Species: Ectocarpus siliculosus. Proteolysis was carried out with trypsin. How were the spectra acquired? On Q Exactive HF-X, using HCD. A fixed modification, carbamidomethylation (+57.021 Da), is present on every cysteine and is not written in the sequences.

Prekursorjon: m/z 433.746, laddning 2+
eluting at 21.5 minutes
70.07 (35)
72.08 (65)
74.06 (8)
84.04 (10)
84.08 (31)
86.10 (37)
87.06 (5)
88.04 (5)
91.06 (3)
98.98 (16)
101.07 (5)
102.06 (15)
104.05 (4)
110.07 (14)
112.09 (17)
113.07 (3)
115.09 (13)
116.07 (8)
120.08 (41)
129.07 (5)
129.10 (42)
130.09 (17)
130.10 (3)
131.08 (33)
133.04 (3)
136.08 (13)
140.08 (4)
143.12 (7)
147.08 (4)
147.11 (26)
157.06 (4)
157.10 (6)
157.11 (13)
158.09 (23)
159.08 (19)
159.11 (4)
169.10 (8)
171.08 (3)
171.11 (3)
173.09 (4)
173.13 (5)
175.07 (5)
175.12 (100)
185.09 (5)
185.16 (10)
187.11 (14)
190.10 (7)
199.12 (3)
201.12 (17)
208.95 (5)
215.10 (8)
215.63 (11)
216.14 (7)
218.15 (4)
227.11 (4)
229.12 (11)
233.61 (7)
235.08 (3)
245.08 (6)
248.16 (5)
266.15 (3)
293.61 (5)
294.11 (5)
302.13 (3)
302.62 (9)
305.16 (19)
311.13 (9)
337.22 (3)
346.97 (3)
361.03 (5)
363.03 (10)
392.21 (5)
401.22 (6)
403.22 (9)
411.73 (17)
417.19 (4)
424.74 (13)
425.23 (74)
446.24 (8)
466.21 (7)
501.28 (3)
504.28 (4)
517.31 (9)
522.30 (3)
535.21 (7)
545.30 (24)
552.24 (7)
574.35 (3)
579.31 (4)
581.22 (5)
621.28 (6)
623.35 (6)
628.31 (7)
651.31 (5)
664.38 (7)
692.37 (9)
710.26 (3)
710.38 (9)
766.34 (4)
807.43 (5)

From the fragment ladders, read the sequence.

The precursor at m/z 433.746 with charge 2+ has a neutral mass of 865.477 Da.

y fragments, read from the C-terminus, starting with one water and one proton (19.018):
y1 175.12: +156.10 = R
y(n) 522.30: +347.18 = an open gap
y(n) 623.35: +101.05 = T
y(n) 710.38: +87.03 = S
Step from the final y ion to the whole peptide (MH+): 156.10 = R

In the b series, reading runs from the N-terminus and begins at a proton (1.007):
b(n) 446.24: +445.23 = an open gap
b(n) 545.30: +99.06 = V
b(n) 692.37: +147.07 = F
Difference between MH+ less water and the last b ion: 156.10 = R

The complement of y 522.30 lies 101.05 from b 446.24: T

The matching sequence is RSTTVFR, which has a calculated mass of 865.477 Da.

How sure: 99%
Peak annotations: 72.08: immonium V; 74.06: immonium T; 112.09: immonium R-NH3; 120.08: immonium F; 157.11: y1-H2O; 158.09: y1-NH3; 175.12: y1; 227.11: b2-NH3; 305.16: y2-NH3; 424.74: precursor-H2O^2; 425.23: precursor-NH3^2; 446.24: b4; 517.31: a5; 522.30: y4; 545.30: b5; 623.35: y5; 664.38: a6; 692.37: b6; 710.38: y6